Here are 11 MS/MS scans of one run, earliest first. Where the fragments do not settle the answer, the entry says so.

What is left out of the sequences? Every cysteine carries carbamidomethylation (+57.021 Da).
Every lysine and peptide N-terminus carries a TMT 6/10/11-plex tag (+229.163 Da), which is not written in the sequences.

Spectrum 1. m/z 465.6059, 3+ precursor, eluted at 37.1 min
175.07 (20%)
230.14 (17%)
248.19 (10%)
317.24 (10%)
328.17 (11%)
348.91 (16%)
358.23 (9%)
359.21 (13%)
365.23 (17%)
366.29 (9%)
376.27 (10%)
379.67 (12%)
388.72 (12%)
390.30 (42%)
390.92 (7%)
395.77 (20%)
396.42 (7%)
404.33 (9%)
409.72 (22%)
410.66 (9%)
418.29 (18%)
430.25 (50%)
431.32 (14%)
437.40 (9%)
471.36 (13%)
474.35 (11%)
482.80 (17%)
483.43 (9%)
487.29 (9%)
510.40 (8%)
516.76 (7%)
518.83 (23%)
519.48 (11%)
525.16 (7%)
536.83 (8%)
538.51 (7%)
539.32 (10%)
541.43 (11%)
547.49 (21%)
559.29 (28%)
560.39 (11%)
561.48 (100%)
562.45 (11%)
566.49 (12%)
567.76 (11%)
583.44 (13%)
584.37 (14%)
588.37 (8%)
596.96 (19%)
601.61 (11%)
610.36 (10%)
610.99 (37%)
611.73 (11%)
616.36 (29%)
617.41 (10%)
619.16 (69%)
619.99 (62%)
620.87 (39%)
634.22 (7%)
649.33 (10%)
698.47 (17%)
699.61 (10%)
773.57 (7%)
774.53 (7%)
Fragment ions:
  175.07 y1
  317.24 y3
  348.91 y6²⁺
  358.23 b1
  418.29 b5²⁺
  430.25 y4
  431.32 y4 iso1
  471.36 b2
  482.80 b6²⁺
  518.83 y9²⁺
  539.32 b7²⁺
  559.29 y5
  560.39 y5 iso1
  584.37 b3
  610.36 b9²⁺
  698.47 b4
  699.61 b4 iso1
Best hit: QILNHEIAAR isolated at M+1 (strong, 90%)

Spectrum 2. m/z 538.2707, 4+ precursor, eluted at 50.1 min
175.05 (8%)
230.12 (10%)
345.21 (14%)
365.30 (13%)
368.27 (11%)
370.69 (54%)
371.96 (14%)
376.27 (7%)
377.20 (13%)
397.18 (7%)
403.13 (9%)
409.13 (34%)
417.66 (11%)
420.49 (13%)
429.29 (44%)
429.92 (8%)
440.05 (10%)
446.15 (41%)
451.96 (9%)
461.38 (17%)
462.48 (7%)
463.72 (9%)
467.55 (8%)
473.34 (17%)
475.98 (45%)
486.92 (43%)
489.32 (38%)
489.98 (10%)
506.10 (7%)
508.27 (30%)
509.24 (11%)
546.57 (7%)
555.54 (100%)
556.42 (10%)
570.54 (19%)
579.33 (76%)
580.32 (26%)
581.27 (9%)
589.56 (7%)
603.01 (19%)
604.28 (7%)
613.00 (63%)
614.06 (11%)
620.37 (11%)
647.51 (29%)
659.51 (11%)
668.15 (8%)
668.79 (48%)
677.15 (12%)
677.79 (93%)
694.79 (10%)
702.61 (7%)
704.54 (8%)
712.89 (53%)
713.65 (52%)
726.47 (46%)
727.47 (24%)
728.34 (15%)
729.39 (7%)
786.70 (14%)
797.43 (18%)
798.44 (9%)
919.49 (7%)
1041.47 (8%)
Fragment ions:
  175.05 y1
  345.21 y3
  370.69 y9³⁺
  377.20 b1
  409.13 y10³⁺
  429.29 y7²⁺
  475.98 y12³⁺
  486.92 y8²⁺
  508.27 b2
  509.24 b2 iso1
  555.54 y9²⁺
  579.33 b3
  580.32 b3 iso1
  613.00 y10²⁺
  647.51 b9²⁺
  659.51 b15³⁺
  677.79 y11²⁺
  712.89 y12²⁺
  726.47 b4
  727.47 b4 iso1
  786.70 y13²⁺
  797.43 b5
  798.44 b5 iso1
  1041.47 b7
Best hit: FMAFAEDHDQIRDVAR (very strong, 99%)

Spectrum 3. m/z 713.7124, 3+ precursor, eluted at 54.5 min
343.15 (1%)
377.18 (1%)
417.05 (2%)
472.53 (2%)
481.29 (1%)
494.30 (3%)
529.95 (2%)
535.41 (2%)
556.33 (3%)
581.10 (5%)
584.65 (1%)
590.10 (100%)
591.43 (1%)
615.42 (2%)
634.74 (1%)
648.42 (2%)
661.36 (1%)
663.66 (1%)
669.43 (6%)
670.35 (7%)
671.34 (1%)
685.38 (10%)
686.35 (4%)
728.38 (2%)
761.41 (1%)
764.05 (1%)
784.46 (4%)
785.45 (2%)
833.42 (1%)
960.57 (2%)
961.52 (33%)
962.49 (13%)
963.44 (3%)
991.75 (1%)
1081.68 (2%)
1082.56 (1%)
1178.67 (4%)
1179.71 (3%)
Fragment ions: no assignments
Best hit: unassigned

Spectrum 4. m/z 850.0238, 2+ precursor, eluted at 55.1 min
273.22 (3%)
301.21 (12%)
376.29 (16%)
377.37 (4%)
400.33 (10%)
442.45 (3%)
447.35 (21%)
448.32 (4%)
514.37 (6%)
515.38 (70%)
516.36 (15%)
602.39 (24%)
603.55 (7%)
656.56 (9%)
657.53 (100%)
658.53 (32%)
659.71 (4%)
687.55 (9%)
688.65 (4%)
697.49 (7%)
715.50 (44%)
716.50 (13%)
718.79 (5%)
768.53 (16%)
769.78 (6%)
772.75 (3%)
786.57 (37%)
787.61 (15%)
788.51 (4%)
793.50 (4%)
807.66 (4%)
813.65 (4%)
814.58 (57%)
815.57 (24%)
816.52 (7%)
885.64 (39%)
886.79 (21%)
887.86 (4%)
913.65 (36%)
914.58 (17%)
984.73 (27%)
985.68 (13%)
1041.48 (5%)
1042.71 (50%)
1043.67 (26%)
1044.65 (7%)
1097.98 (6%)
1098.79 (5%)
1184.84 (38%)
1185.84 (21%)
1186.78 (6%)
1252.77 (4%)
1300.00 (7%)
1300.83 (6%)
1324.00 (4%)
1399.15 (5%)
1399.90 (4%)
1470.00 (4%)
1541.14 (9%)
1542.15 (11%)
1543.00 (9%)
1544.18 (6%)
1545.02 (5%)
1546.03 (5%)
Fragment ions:
  273.22 a1
  301.21 b1
  376.29 y1
  377.37 y1 iso1
  400.33 b2
  447.35 y2
  448.32 y2 iso1
  515.38 b3
  516.36 b3 iso1
  602.39 b4
  603.55 b4 iso1
  657.53 y4
  658.53 y4 iso1
  687.55 a5
  697.49 b5-H2O
  715.50 b5
  716.50 b5 iso1
  768.53 y5-H2O
  786.57 y5
  787.61 y5 iso1
  814.58 b6
  815.57 b6 iso1
  885.64 y6
  886.79 y6 iso1
  913.65 b7
  914.58 b7 iso1
  984.73 y7
  985.68 y7 iso1
  1042.71 b8
  1043.67 b8 iso1
  1184.84 y9
  1185.84 y9 iso1
  1252.77 b10
  1324.00 b11
Best hit: AVDSLVVEPIAK (very strong, 99%)

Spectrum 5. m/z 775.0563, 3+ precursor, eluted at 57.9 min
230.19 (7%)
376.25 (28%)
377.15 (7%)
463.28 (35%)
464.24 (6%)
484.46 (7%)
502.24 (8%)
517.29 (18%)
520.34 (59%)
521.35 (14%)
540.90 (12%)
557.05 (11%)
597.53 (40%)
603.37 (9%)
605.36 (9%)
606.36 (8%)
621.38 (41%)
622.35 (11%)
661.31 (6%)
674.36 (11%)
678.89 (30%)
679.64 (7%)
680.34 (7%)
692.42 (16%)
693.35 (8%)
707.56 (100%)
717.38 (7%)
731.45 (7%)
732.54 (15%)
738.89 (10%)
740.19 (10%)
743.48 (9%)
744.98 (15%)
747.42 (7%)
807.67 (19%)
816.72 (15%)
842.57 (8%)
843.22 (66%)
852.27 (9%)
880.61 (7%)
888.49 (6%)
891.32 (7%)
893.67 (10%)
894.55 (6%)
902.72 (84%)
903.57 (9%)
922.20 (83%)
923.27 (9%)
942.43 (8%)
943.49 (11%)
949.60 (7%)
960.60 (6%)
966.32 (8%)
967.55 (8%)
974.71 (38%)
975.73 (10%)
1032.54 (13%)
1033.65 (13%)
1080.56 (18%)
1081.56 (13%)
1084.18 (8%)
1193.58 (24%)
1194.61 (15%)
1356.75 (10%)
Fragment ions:
  376.25 y1
  377.15 y1 iso1
  463.28 y2
  464.24 y2 iso1
  484.46 y8²⁺
  502.24 y3-H2O
  520.34 y3
  521.35 y3 iso1
  540.90 b8²⁺
  597.53 b9²⁺
  603.37 y4-H2O
  621.38 y4
  674.36 y5-H2O
  678.89 b10²⁺
  692.42 y5
  693.35 y5 iso1
  707.56 b11²⁺
  731.45 b5
  816.72 b13²⁺
  843.22 b14-H2O²⁺
  852.27 b14²⁺
  902.72 b15²⁺
  922.20 b16-H2O²⁺
  949.60 y8-H2O
  967.55 y8
  974.71 b17²⁺
  1080.56 b8
  1081.56 b8 iso1
  1193.58 b9
  1194.61 b9 iso1
  1356.75 b10
Best hit: LSADDYDAIYGMSATGSK (very strong, 99%)

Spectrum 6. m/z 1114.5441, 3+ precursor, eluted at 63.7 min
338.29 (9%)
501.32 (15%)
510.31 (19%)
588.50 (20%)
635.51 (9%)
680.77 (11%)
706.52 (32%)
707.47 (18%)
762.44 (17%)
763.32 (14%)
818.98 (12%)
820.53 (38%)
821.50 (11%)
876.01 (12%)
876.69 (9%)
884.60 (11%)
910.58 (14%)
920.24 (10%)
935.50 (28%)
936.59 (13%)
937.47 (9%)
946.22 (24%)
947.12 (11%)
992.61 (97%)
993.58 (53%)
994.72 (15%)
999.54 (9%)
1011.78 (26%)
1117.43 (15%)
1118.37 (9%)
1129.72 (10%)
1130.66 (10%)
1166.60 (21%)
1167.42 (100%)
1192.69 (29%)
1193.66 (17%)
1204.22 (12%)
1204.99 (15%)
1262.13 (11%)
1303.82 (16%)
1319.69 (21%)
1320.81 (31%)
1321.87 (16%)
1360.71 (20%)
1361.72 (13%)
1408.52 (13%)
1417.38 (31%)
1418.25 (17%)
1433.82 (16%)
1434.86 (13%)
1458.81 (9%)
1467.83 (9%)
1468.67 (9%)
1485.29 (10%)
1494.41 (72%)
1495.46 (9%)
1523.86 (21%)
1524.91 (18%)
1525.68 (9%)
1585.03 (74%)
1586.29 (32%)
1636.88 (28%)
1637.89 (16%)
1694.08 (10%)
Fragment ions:
  338.29 y2
  501.32 b3
  510.31 y4
  588.50 b4
  706.52 y6
  707.47 y6 iso1
  820.53 y7
  821.50 y7 iso1
  876.01 b15²⁺
  884.60 b7
  935.50 y8
  936.59 y8 iso1
  946.22 b17-H2O²⁺
  992.61 y9
  993.58 y9 iso1
  1011.78 b18²⁺
  1129.72 b9
  1192.69 y11
  1193.66 y11 iso1
  1204.22 b22²⁺
  1320.81 y12
  1321.87 y12 iso1
  1360.71 b11
  1361.72 b11 iso1
  1433.82 y13
  1434.86 y13 iso1
  1523.86 b12
  1524.91 b12 iso1
  1636.88 b13
  1637.89 b13 iso1
Best hit: N(deam)GVSPAQNMCAYLGGSAIQTVGDNPVTAYR (strong, 95%)

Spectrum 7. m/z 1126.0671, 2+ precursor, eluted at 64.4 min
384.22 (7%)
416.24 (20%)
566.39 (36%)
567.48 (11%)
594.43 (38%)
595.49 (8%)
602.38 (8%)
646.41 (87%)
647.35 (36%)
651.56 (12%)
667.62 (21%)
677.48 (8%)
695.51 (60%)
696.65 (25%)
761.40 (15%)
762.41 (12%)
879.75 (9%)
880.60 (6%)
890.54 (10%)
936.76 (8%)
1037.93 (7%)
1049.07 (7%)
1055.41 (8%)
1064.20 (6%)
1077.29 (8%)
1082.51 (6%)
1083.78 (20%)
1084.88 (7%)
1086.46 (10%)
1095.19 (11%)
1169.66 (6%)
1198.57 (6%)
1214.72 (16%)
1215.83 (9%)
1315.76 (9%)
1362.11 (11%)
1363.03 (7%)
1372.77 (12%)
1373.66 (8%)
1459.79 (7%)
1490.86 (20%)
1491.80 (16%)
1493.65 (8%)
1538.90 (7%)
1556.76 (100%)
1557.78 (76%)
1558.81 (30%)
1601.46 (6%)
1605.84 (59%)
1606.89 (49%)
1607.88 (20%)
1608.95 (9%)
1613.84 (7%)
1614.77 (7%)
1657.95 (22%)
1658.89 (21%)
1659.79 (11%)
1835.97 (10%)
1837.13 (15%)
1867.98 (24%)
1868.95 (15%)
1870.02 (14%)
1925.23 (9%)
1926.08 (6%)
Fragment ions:
  384.22 b2
  416.24 y4
  566.39 a4
  594.43 b4
  595.49 b4 iso1
  646.41 y6
  647.35 y6 iso1
  667.62 a5
  677.48 b5-H2O
  695.51 b5
  696.65 b5 iso1
  761.40 y7
  879.75 b7
  880.60 b7 iso1
  890.54 y8
  936.76 b8
  1083.78 b9
  1084.88 b9 iso1
  1214.72 b10
  1215.83 b10 iso1
  1315.76 y11
  1372.77 y12
  1373.66 y12 iso1
  1459.79 y13
  1490.86 b12
  1491.80 b12 iso1
  1538.90 y14-H2O
  1556.76 y14
  1557.78 y14 iso1
  1605.84 b13
  1606.89 b13 iso1
  1657.95 y15
  1658.89 y15 iso1
  1835.97 b15
  1867.98 y17
  1868.95 y17 iso1
Best hit: PGPITPSGFMFEDTEGLAR (very strong, 99%)

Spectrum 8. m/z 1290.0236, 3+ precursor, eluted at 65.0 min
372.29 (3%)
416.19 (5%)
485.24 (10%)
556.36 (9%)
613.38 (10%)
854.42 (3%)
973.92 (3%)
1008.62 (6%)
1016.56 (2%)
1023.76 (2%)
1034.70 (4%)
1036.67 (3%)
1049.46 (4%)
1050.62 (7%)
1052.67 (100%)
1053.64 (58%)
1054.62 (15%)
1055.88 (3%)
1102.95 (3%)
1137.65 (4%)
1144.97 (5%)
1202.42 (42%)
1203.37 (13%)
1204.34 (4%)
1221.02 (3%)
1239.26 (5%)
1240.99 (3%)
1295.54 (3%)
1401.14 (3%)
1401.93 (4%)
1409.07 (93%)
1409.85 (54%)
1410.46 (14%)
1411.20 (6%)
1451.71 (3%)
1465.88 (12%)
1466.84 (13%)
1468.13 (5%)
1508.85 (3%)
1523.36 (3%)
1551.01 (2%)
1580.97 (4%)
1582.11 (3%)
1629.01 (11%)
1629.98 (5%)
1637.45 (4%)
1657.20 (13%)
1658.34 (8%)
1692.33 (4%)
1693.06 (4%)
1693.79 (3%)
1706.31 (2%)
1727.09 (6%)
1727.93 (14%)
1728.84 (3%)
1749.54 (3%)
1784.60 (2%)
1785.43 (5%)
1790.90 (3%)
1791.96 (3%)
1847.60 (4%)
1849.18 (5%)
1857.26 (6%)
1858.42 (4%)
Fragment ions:
  372.29 b2
  416.19 y3
  485.24 b3
  556.36 b4
  613.38 b5
  854.42 y7
  1023.76 b19²⁺
  1034.70 y9-H2O
  1052.67 y9
  1053.64 y9 iso1
  1137.65 b10
  1202.42 b22²⁺
  1409.07 b27²⁺
  1465.88 y14
  1580.97 y15
  1582.11 y15 iso1
  1657.20 y32²⁺
  1692.33 y33²⁺
  1727.09 b33²⁺
  1784.60 y35²⁺
  1790.90 b34²⁺
  1847.60 b35²⁺
Best hit: AALAGPPQAMETGPRPAVTIEDAGGIDPTPLIDQLR (strong, 90%)

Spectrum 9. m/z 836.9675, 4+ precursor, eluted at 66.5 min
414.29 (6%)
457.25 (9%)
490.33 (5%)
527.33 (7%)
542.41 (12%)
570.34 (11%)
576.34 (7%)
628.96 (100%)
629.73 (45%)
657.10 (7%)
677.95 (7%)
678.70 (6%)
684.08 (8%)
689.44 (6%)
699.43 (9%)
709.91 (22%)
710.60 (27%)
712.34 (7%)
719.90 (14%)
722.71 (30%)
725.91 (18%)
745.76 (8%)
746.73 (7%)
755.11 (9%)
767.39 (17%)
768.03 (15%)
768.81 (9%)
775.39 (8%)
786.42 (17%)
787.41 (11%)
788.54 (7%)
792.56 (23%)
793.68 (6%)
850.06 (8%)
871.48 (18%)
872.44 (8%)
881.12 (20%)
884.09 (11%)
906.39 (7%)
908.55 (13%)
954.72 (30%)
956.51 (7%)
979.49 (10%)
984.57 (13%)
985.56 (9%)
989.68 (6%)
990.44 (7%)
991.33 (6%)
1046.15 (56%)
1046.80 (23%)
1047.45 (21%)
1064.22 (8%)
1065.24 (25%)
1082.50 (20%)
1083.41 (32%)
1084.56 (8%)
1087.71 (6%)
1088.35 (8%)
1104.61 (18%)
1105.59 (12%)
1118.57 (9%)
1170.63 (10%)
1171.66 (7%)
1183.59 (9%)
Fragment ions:
  490.33 y2
  709.91 y8²⁺
  767.39 y9²⁺
  786.42 b5
  989.68 y13²⁺
  1083.41 b8
  1084.56 b8 iso1
  1087.71 y15²⁺
  1170.63 b9
  1171.66 b9 iso1
Best hit: QAVEEPAESPVAFLIDPVKEM(ox)VNK isolated at M+1 (strong, 90%)

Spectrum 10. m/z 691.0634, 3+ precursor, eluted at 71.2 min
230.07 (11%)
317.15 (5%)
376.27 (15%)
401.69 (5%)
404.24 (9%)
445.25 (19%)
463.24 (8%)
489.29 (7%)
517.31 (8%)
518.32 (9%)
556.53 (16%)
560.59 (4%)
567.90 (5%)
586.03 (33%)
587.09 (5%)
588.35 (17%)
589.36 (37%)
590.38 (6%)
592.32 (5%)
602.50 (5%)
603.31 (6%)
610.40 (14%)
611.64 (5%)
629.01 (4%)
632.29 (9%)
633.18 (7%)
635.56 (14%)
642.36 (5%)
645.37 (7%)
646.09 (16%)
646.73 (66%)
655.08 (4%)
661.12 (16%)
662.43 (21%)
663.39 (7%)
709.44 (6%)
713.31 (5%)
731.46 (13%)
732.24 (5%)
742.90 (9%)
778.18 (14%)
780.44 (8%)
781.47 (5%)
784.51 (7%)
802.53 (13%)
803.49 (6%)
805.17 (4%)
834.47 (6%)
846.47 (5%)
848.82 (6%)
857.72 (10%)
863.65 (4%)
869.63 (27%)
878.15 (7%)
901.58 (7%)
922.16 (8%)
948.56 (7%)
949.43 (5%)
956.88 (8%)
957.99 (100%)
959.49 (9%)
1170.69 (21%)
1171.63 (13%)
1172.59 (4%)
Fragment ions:
  317.15 b1
  376.27 y1
  404.24 b2
  445.25 y2-H2O
  463.24 y2
  489.29 a3
  517.31 b3
  586.03 y9²⁺
  588.35 b4
  592.32 y3-H2O
  610.40 y3
  635.56 y10²⁺
  646.73 b11²⁺
  709.44 y4
  731.46 b13²⁺
  742.90 y12²⁺
  778.18 y13²⁺
  780.44 y5
  781.47 y5 iso1
  784.51 b6-H2O
  802.53 b6
  803.49 b6 iso1
  805.17 b14²⁺
  834.47 y14²⁺
  878.15 y15²⁺
  901.58 b7
  1170.69 y9
  1171.63 y9 iso1
Best hit: SSIATLVPAAEAVFSK with a sodium ion in place of a proton (+21.982 Da); the site is not settled (strong, 90%)

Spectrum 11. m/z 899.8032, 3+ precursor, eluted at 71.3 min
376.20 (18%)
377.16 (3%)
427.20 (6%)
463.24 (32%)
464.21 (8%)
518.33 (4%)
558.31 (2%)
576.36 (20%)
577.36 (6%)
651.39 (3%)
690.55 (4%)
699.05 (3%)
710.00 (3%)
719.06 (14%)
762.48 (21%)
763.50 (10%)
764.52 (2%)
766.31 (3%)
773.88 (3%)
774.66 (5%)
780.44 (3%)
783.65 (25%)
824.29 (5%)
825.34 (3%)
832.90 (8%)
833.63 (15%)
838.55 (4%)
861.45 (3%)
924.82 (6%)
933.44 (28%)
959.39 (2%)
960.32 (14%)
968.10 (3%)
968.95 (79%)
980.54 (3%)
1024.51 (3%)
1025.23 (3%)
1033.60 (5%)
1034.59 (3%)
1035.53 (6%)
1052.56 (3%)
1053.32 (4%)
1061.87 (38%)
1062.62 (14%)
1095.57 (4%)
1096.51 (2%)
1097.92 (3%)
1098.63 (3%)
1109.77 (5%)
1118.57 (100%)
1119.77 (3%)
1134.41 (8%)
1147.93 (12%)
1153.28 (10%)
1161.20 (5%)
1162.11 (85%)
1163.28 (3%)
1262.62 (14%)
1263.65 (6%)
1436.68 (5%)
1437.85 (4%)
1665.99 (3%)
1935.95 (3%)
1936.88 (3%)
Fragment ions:
  376.20 y1
  377.16 y1 iso1
  463.24 y2
  464.21 y2 iso1
  576.36 y3
  577.36 y3 iso1
  762.48 y4
  763.50 y4 iso1
  766.31 b6
  783.65 b14²⁺
  832.90 b15²⁺
  833.63 y5
  861.45 b7-H2O
  933.44 b17²⁺
  968.95 b18²⁺
  980.54 b8
  1033.60 y7
  1034.59 y7 iso1
  1052.56 b19-H2O²⁺
  1061.87 b19²⁺
  1095.57 b9
  1096.51 b9 iso1
  1935.95 b18
  1936.88 b18 iso1
Best hit: STSSSSLTDN(deam)GLNAVEAAWLSK (moderate, 65%); STSSSSLTDNGLN(deam)AVEAAWLSK (very weak, 15%)
The site of the modification is ambiguous.

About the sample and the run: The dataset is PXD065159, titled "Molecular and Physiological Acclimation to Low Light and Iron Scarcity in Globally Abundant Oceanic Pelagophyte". In terms of species, the sample is from Pelagomonas calceolata. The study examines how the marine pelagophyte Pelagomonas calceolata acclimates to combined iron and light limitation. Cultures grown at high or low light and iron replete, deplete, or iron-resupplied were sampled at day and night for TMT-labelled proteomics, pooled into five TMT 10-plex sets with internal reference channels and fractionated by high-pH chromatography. Conditions of this sample: strain: CCMP1756; material: cells; medium: Aquil synthetic seawater; mixed conditions: iron replete, deplete and resupply at high and low light, day and night, plus pooled reference; fraction: 9. Protein digestion was performed with trypsin. The instrument in this experiment was LTQ Orbitrap Velos; ions were fragmented by CID. Fragment masses are of low resolution, good to about 0.5 m/z.